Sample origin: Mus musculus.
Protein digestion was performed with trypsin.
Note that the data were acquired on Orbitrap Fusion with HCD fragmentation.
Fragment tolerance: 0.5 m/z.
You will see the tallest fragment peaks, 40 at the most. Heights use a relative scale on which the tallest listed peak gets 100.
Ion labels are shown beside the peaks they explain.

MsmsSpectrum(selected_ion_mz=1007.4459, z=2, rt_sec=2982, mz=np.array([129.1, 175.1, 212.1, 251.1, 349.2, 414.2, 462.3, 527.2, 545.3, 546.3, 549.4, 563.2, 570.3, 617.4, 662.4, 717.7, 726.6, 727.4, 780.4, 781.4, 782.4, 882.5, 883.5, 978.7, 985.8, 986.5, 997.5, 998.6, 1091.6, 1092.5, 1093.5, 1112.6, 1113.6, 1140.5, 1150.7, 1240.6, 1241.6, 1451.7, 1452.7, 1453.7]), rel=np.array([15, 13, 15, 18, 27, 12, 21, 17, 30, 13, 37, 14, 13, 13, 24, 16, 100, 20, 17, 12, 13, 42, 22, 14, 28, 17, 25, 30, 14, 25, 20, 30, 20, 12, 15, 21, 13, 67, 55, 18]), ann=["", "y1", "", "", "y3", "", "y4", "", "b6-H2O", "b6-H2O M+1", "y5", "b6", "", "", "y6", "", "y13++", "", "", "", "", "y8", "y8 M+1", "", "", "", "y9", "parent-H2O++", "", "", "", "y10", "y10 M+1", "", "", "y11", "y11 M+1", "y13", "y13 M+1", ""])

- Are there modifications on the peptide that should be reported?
  No modification to report.

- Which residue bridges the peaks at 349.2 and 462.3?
  The two peaks differ by 113.1; this matches leucine or isoleucine (L/I), residue mass 113.1.

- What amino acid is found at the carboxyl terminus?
  It is arginine (R).

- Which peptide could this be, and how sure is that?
  TSMDGAPNQDDGYLSLSSR
Match confidence: 0.99